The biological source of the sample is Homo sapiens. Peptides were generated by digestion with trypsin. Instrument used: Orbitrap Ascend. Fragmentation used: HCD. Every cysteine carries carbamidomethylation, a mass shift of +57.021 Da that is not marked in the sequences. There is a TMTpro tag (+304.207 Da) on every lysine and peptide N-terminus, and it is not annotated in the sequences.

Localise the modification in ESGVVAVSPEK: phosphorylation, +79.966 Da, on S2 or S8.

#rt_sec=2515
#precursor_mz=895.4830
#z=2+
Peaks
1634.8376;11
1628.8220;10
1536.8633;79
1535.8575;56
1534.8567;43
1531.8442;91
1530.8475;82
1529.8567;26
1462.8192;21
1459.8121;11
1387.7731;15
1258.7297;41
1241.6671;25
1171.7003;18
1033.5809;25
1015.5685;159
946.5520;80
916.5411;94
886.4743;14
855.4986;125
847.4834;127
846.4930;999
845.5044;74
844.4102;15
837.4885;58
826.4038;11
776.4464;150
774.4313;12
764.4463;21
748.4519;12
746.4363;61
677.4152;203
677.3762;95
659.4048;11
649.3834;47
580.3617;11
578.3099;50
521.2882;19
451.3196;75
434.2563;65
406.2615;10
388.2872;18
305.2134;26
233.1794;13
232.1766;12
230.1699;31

The peptide is ESGVVAVS[+79.9663]PEK; the site is S8. The evidence from b4 at 677.3762, b5 at 776.4464 and b6 at 847.4834 fits S8 and not S2.

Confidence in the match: 0.99
Interpreted peaks:
846.4930  prec-H3PO4++
677.4152  y3
1015.5685  b8-H3PO4
776.4464  b5
847.4834  b6
677.3762  b4
916.5411  y6-H3PO4
946.5520  b7
451.3196  y1
845.5044  y5-H3PO4
434.2563  b1
746.4363  y4-H3PO4
578.3099  b3
649.3834  a4
1258.7297  y10-H3PO4
305.2134  cleaved tag
1241.6671  b10-H3PO4
521.2882  b2
1171.7003  y9-H3PO4
844.4102  y4
886.4743  prec-H2O++
748.4519  a5
826.4038  y4-H2O
580.3617  y2
659.4048  y3-H2O
406.2615  a1